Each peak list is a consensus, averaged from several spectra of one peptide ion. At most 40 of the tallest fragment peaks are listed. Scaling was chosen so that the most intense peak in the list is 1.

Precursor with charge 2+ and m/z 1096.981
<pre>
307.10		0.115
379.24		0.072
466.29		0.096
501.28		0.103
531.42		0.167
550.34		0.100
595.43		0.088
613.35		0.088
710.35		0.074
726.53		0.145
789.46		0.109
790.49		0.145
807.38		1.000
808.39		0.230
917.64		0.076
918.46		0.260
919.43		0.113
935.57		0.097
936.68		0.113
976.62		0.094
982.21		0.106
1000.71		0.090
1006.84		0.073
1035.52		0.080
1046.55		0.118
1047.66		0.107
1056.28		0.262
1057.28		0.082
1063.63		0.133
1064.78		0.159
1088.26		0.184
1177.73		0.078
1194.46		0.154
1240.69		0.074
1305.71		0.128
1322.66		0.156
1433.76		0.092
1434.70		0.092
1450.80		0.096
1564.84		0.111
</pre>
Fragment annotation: {"y6": 807.38, "y7-NH3": 918.46, "y6 M+1": 808.39, "prec-H2O^2": 1088.26, "y10": 1322.66, "y9": 1194.46, "y6-NH3": 790.49, "b7-NH3": 726.53, "y8": 1063.63, "y8-NH3": 1046.55, "y2": 307.10, "y7-NH3 M+1": 919.43, "y6-H2O": 789.46, "y4": 550.34, "y7": 935.57, "b5-NH3": 466.29, "y11": 1450.80, "y16^2": 976.62, "b6-NH3": 613.35, "y9-NH3": 1177.73, "y7-H2O": 917.64, "b11-H2O": 1240.69, "y5": 710.35, "b4-NH3": 379.24}
Call: QLGPSM(ox)IQQMQQPC(cam)NEC(cam)K (99%)
Modifications: oxidation on M6, carbamidomethylation on C14 and carbamidomethylation on C17; Calculated mass: 2191.9483 Da; Cleavages seen: 10 of 17

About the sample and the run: Sample source (organism): Zea mays. Ions fragmented via HCD. Fragments were measured at unit resolution, so match them within 0.5 m/z.